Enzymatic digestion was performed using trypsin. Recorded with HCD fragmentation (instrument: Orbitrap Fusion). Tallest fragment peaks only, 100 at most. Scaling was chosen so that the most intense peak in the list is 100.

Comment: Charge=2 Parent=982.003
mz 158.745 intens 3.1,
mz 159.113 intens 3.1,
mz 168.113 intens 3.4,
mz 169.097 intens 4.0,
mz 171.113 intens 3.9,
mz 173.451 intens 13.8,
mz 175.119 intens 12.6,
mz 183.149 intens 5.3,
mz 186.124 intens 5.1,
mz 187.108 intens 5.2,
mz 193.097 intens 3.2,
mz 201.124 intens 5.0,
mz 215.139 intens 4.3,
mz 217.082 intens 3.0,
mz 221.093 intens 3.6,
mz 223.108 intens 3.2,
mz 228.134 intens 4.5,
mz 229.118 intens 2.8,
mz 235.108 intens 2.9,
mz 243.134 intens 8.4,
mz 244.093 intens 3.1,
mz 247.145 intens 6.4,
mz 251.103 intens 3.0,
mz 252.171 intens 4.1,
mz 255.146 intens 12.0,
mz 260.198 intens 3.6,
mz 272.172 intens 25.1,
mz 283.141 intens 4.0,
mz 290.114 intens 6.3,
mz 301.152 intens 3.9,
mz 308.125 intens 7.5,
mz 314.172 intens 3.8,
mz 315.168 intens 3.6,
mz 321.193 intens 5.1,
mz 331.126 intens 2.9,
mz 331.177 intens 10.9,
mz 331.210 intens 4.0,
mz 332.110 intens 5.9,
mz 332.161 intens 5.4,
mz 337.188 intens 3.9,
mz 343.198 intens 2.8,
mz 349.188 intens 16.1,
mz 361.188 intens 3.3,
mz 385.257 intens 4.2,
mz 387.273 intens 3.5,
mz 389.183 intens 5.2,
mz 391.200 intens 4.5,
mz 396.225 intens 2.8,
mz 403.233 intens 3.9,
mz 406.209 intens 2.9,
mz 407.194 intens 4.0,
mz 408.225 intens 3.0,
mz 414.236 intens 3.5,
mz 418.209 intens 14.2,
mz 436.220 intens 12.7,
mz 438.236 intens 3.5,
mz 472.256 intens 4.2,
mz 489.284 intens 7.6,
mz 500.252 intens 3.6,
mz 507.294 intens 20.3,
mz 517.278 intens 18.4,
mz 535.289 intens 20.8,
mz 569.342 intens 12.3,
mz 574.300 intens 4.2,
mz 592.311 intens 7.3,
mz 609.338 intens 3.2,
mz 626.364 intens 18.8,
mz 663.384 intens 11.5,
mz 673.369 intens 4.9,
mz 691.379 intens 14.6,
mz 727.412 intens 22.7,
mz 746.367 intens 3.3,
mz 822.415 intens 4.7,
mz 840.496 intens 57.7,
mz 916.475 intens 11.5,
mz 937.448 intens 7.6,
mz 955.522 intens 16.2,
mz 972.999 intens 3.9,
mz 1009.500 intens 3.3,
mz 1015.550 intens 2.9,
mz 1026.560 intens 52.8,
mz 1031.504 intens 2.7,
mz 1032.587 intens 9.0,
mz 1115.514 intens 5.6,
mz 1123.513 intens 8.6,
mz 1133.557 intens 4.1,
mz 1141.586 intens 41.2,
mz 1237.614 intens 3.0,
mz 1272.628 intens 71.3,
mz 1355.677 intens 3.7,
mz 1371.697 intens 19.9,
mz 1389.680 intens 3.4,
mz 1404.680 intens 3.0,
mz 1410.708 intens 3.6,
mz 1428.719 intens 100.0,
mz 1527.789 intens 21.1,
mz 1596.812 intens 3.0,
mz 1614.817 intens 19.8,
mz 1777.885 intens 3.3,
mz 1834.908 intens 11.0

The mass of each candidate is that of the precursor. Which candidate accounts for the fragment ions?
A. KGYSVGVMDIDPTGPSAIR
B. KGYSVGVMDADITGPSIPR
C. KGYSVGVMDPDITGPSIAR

B, namely KGYSVGVMDADITGPSIPR. Matched ions (b and y): 18 for A, 27 for B and 18 for C.

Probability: 99%
Peaks accounted for: SV-28 internal = 159.113, b2-18 = 168.113, b2-17 = 169.097, y1 = 175.119, b2 = 186.124, SV internal = 187.108, GY-28 internal = 193.097, SI internal = 201.124, IT internal = 215.139, GY internal = 221.093, YS-28 internal = 223.108, DI internal = 229.118, YS internal = 251.103, y2-17 = 255.146, y2 = 272.172, GYS-18 internal = 290.114, GYS internal = 308.125, a3 = 321.193, b3-18 = 331.177, b3-17 = 332.161, SVGV internal = 343.198, b3 = 349.188, y3 = 385.257, GYSV internal = 407.194, a4 = 408.225, b4-18 = 418.209, b4 = 436.220, a5 = 507.294, b5-18 = 517.278, b5 = 535.289, y5 = 569.342, b6-18 = 574.300, b6 = 592.311, y6-17 = 609.338, y6 = 626.364, a7 = 663.384, b7-18 = 673.369, b7 = 691.379, y7 = 727.412, b15^2+ = 746.367, b8 = 822.415, y8 = 840.496, b9 = 937.448, y9 = 955.522, precursor-18^2+ = 972.999, y10 = 1026.560, b11 = 1123.513, y11 = 1141.586, y12 = 1272.628, y13 = 1371.697, y14-18 = 1410.708, y14 = 1428.719, y15 = 1527.789, y16-18 = 1596.812, y16 = 1614.817, y17 = 1777.885, y18 = 1834.908